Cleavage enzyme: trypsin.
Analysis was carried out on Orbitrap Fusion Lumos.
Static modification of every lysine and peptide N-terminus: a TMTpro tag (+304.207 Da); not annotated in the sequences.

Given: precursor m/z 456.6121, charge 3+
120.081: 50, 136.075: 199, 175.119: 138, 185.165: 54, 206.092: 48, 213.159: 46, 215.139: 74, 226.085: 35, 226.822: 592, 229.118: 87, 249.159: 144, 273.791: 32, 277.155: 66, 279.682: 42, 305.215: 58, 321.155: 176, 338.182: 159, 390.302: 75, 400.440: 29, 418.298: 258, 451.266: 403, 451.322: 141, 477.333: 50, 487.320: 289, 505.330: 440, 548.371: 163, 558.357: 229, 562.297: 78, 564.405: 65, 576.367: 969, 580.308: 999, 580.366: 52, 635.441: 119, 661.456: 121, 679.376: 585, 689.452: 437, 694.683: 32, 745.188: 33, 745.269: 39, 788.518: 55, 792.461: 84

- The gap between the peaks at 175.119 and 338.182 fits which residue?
  The spacing of 163.063 matches tyrosine (Y), whose residue mass is 163.063.

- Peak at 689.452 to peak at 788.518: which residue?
  The gap amounts to 99.066; the matching residue is valine (V) at residue mass 99.068.

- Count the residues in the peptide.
  Number of residues: 9.

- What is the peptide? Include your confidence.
  LSALVEIYR
Est. probability: 99%
Could also be: nothing close

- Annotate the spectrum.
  {"y1": 175.119, "y2": 338.182, "y3": 451.266, "y4": 580.308, "y5": 679.376, "y6": 792.461, "b1": 418.298, "b2": 505.330, "b3": 576.367, "b4": 689.452, "b5": 788.518, "y2-NH3": 321.155, "y4-H2O": 562.297, "b2-H2O": 487.320, "b3-H2O": 558.357, "a1": 390.302, "a2": 477.333, "a3": 548.371, "a4": 661.456, "int. LV-CO": 185.165, "int. LV": 213.159, "int. VE": 229.118, "int. IY-CO": 249.159, "int. IY": 277.155, "imm. Y": 136.075, "intact tag": 305.215}

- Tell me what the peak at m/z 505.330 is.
  Peak m/z 505.330 -> b2: the first 2 residues (LS), charge 1+.

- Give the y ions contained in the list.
  y1, y2, y3, y4, y5 and y6.

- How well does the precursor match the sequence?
  Since the calculated m/z is 456.6121, the error works out to 0.0 ppm.

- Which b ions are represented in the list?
  b1, b2, b3, b4 and b5.